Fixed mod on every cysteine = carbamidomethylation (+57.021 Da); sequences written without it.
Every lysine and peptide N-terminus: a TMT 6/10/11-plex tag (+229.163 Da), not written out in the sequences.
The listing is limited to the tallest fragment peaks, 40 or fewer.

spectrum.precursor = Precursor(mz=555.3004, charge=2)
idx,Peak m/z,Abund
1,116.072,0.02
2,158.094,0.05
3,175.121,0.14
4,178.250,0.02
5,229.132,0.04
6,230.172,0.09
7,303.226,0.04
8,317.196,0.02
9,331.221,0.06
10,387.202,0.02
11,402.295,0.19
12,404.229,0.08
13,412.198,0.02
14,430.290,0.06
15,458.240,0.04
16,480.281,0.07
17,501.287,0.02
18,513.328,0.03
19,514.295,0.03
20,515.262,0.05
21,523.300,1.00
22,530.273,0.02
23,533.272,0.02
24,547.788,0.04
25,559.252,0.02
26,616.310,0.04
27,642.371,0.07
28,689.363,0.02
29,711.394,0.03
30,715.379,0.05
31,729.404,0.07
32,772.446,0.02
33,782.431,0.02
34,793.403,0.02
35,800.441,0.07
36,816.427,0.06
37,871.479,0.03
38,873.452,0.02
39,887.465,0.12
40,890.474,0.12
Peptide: TVM[Oxidation]ESAAR 0.99
Modifications: oxidation on M3; Formula: C42[13C]4H81N12[15N]O16S; Theoretical neutral mass: 1108.5749 Da; Precursor mass error: +10.2 ppm; Cleavages seen: 6 of 7; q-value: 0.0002; Protein's organism: Desulfitobacterium hafniense; Precursor neutral mass: 1108.586 Da
Fragment annotation:
y1 +R 175.121
y3 +AA 317.196
y4 +S 404.229
y5 +E 533.272
b1 +T 331.221
b2 +V 430.290
b5 +M[Oxidation]ES 793.403
y1-NH3 158.094
y2-NH3 229.132
y4-NH3 387.202
y5-H2O 515.262
y6-CH4SO 616.310
y7-CH4SO 715.379
b3-CH4SO 513.328
b4-CH4SO 642.371
b5-CH4SO 729.404
b6-CH4SO 800.441
b7-CH4SO 871.479
a1 303.226
a2 402.295
prec-CH4SO^2 523.300
cleaved tag 230.172

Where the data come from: The sample originates from Desulfitobacterium hafniense DCB-2. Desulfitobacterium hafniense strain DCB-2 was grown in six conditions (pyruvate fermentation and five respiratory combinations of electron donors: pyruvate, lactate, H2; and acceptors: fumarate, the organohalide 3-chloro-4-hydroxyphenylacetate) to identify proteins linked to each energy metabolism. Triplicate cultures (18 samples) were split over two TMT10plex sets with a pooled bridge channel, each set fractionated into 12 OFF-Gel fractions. Sample conditions: strain: DCB-2; material: cells; extract: OFF-Gel peptide fraction; fraction: 07. The digestion used trypsin. Spectra were acquired by HCD fragmentation; the instrument was Orbitrap Fusion Lumos.